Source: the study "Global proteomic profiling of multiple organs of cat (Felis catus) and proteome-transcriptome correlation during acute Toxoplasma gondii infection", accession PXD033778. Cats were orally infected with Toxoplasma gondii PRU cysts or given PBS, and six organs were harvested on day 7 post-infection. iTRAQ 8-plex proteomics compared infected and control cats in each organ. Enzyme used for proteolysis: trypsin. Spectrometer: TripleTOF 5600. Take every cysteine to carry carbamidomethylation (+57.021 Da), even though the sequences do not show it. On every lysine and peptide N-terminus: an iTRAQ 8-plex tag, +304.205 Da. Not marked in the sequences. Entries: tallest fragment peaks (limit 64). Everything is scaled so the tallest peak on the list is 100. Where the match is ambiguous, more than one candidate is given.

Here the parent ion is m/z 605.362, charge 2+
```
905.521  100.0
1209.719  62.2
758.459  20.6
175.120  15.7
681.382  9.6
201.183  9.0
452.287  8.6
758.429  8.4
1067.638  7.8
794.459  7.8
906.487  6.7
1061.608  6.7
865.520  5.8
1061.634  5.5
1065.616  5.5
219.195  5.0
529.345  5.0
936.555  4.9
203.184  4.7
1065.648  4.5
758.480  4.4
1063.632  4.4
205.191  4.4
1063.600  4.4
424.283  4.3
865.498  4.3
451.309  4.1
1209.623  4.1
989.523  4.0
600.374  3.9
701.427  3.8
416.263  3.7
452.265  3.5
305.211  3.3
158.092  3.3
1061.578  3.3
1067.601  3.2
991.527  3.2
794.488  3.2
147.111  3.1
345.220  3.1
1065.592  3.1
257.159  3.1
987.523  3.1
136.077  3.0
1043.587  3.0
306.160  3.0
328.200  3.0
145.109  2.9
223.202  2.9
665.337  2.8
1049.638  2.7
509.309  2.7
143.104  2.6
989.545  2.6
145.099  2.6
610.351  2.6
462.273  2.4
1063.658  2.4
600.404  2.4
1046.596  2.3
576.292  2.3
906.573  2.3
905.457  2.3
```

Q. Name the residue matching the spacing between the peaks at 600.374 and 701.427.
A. They sit 101.053 apart, and that matches threonine (T) (residue mass 101.048).

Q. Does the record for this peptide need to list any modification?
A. Modifications to report: none.

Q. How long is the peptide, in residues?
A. 9 residues in total.

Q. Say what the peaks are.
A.
175.120 y1+
345.220 y3+
416.263 y4+
529.345 y5+
600.374 y6+
701.427 y7+
758.459 y8+
452.287 b1+
509.309 b2+
610.351 b3+
681.382 b4+
794.459 b5+
865.498 b6+
936.555 b7+
158.092 y1-NH3+
257.159 y2-NH3+
328.200 y3-NH3+
424.283 a1+
1209.719 precursor+
305.211 cleaved tag

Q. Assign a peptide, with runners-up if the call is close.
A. FGTAIAAVR - 99%

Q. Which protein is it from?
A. VWFA domain-containing protein (ITGA1, A0ABI7XSL0), residues 581 to 589.

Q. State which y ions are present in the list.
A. y1, y3, y4, y5, y6, y7 and y8.

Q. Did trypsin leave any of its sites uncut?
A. None present.